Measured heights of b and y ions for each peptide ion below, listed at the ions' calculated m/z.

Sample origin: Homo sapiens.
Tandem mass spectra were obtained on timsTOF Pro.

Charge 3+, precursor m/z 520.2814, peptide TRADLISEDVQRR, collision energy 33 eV
444.220 95 b4
445.228 22 y7^2
459.279 59 y3
557.304 60 b5
558.312 100 y9^2
558.347 70 y4
615.826 16 y10^2
670.388 84 b6
757.420 60 b7
802.417 43 y6
889.449 35 y7
1001.490 49 b9

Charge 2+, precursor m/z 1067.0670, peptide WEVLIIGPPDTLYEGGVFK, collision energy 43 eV
415.198 100 b3
528.282 62 b4
636.335 71 y6
641.366 46 b5
754.450 65 b6
811.471 56 b7
1322.663 76 y12
1379.684 70 y13

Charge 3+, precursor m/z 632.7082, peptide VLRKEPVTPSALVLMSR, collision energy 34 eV
487.279 100 y9^2
506.276 59 y4
537.802 93 y10^2
587.337 54 y11^2
605.344 79 y5
626.398 37 b5
646.390 73 b12^2
700.384 40 y13^2
718.428 28 y6
876.497 31 y8
973.550 52 y9